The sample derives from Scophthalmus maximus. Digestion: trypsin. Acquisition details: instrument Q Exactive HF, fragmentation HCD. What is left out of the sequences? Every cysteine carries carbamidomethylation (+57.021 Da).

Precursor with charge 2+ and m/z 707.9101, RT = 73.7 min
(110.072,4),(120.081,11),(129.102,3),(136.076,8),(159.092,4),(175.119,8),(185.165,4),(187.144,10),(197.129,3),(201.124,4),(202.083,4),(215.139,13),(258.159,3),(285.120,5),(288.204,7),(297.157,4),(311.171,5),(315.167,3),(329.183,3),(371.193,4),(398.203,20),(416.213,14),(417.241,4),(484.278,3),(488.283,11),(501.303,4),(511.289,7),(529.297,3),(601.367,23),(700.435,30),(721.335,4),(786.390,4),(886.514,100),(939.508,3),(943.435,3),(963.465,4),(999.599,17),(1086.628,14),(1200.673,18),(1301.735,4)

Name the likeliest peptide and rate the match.
- LTNSIWVLAELR (near certain)

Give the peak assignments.
| m/z | ion |
|---|---|
| 159.09 | imm. W |
| 175.12 | y(1) |
| 187.14 | a(2) |
| 197.13 | b(2)-H2O |
| 201.12 | internal-SI |
| 202.08 | internal-NS |
| 215.14 | b(2) |
| 288.20 | y(2) |
| 297.16 | internal-NSI-H2O |
| 311.17 | b(3)-H2O |
| 315.17 | internal-NSI |
| 329.18 | b(3) |
| 398.20 | b(4)-H2O |
| 416.21 | b(4) |
| 417.24 | y(3) |
| 488.28 | y(4) |
| 501.30 | a(5) |
| 511.29 | b(5)-H2O |
| 529.30 | b(5) |
| 601.37 | y(5) |
| 700.44 | y(6) |
| 886.51 | y(7) |
| 999.60 | y(8) |
| 1086.63 | y(9) |
| 1200.67 | y(10) |

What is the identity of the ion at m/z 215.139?
The annotation at m/z 215.139 is b(2), which stands for the first 2 residues (LT), charge 1+.

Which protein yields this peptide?
AP complex subunit beta (ap1b1, A0A8D3AXZ9), residues 920 to 931; number of other genes with the same peptide: 2.

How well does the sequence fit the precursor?
Referenced to the computed m/z of 707.9063, the error is +5.4 ppm.